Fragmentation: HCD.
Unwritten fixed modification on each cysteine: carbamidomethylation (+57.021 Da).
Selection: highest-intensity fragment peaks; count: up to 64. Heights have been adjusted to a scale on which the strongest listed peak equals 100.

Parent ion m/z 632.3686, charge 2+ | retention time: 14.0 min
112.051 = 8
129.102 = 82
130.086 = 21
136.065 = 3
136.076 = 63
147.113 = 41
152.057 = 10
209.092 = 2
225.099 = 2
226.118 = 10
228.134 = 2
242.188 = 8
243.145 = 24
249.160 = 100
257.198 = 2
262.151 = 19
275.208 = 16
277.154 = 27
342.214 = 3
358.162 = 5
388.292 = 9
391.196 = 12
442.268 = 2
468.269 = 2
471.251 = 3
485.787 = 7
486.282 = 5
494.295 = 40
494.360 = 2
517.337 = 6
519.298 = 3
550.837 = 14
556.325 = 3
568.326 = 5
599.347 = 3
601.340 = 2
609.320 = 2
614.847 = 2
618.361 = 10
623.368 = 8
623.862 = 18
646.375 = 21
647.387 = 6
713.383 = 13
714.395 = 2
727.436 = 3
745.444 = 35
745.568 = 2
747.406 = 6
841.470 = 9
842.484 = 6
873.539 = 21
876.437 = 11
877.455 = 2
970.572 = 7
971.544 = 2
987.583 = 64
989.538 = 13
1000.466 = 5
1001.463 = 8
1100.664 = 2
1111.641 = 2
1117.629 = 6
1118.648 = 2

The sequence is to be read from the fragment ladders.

Neutral precursor mass: 1262.723 Da, from m/z 632.3686 at charge 2+.

y series | from C-terminus | start H2O + H+ (19.018):
y1 147.113: +128.095 = K
y2 275.208: +128.095 = K
y3 388.292: +113.084 = L/I
y4 517.337: +129.045 = E
y5 646.375: +129.038 = E
y6 745.444: +99.069 = V
y7 873.539: +128.095 = K
y8 987.583: +114.044 = N
y9 1100.664: +113.081 = L/I
Beyond the last y ion, up to the whole peptide (MH+): 163.07 = Y

b ladder, read from the N-terminal end, beginning with a proton (1.007):
b2 277.154: +276.147 = maybe L/I + Y; order not shown
b3 391.196: +114.042 = N
b4 519.298: +128.102 = K
b5 618.361: +99.063 = V
b6 747.406: +129.045 = E
b7 876.437: +129.031 = E
b8 989.538: +113.101 = L/I
b9 1117.629: +128.091 = K
From the last b ion to the whole peptide (MH+ - H2O): 128.09 = K

Match: YINKVEELKK, calculated mass 1262.723 Da. The masses do not tell L from I, so that choice is not read from the ladders.

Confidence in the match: 99%
Peaks accounted for:
129.10	y1-H2O
130.09	y1-NH3
136.08	immonium Y
147.11	y1
228.13	internal IN
242.19	internal LK
243.15	internal NK
249.16	a2
257.20	y2-H2O
275.21	y2
277.15	b2
342.21	internal NKV
358.16	internal VEE
388.29	y3
391.20	b3
485.79	y8-NH3^2
494.30	y8^2
517.34	y4
519.30	b4
550.84	y9^2
601.34	b5-NH3
618.36	b5
623.37	precursor-H2O^2
623.86	precursor-NH3^2
646.38	y5
727.44	y6-H2O
745.44	y6
747.41	b6
873.54	y7
876.44	b7
987.58	y8
989.54	b8
1100.66	y9
1117.63	b9